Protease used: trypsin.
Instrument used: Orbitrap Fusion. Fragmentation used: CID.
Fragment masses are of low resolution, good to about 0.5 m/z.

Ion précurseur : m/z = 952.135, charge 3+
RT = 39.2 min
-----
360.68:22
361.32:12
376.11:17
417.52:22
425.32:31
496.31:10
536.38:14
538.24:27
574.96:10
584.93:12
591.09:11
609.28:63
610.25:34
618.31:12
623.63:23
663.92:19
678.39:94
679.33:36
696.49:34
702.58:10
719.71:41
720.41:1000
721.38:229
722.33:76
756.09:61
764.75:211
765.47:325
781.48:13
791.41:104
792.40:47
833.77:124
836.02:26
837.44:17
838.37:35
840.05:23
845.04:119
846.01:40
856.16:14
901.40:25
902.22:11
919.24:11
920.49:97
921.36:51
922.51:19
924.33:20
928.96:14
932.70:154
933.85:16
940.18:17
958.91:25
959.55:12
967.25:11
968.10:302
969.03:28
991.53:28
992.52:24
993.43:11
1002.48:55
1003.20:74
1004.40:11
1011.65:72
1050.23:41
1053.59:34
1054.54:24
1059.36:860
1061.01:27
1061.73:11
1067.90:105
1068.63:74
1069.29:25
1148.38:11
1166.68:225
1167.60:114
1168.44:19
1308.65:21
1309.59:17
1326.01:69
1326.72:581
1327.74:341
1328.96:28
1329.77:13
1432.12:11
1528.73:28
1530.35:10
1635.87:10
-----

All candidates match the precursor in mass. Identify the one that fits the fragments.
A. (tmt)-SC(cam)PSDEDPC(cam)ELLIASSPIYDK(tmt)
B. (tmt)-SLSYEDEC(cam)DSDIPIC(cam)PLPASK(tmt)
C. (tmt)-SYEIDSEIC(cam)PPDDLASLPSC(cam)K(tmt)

Pick C, (tmt)-SYEIDSEIC(cam)PPDDLASLPSC(cam)K(tmt).

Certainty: 99%
Fragment annotation: 720.41 (y4), 360.68 (y4²⁺), 833.77 (y5), 417.52 (y5²⁺), 920.49 (y6), 991.53 (y7), 1528.73 (y12), 764.75 (y12²⁺), 845.04 (y13²⁺), 901.40 (y14²⁺), 609.28 (b3), 924.33 (b6), 1053.59 (b7), 1166.68 (b8), 1326.72 (b9), 932.70 (b14²⁺), 968.10 (b15²⁺), 1011.65 (b16²⁺), 1067.90 (b17²⁺), 756.09 (y12-H2O²⁺), 836.02 (y13-H2O²⁺), 1308.65 (b9-H2O), 958.91 (b15-H2O²⁺), 1002.48 (b16-H2O²⁺), 1059.36 (b17-H2O²⁺), 721.38 (y4 iso1), 921.36 (y6 iso1), 1054.54 (b7 iso1), 1167.60 (b8 iso1), 1309.59 (b9-H2O iso1), 1327.74 (b9 iso1)